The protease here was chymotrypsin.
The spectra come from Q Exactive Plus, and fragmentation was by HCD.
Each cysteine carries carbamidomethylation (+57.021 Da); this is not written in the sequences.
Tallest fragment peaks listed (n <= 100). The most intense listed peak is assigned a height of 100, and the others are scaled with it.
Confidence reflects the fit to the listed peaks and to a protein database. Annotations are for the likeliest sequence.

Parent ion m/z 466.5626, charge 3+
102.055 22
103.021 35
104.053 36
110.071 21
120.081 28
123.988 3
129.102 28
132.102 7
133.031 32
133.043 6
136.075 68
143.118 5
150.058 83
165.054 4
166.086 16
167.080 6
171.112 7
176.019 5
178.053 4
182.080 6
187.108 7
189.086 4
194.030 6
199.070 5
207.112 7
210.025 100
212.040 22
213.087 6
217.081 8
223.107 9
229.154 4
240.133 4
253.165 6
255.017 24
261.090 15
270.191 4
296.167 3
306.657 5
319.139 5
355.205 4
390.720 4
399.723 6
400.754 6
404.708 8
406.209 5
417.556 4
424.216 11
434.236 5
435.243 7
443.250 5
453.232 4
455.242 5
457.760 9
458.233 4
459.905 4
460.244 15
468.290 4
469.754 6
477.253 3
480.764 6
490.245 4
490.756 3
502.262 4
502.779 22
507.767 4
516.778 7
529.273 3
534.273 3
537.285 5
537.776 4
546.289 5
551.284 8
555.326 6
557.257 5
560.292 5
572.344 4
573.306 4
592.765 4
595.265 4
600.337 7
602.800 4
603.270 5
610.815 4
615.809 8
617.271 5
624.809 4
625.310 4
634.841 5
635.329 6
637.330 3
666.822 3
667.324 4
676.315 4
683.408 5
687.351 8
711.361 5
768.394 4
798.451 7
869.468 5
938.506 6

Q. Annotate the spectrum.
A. 102.055 Imm-E, 104.053 Imm-M, 136.075 Imm-Y, 150.058 y1, 171.112 a2, 261.090 y2-H2O, 355.205 b3, 390.720 b7-H2O++, 399.723 b7++, 435.243 b8++, 468.290 b4, 507.767 b9-H2O++, 516.778 b9++, 551.284 b10-H2O++, 555.326 b5, 560.292 b10++, 615.809 b11-H2O++, 624.809 b11++, 625.310 b11++ isotope, 683.408 b6, 798.451 b7, 869.468 b8

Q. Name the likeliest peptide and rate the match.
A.
  TPRLSKDAYSEM, probability 0.99

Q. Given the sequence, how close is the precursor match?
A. A theoretical m/z of 466.5625 puts the error at +0.2 ppm.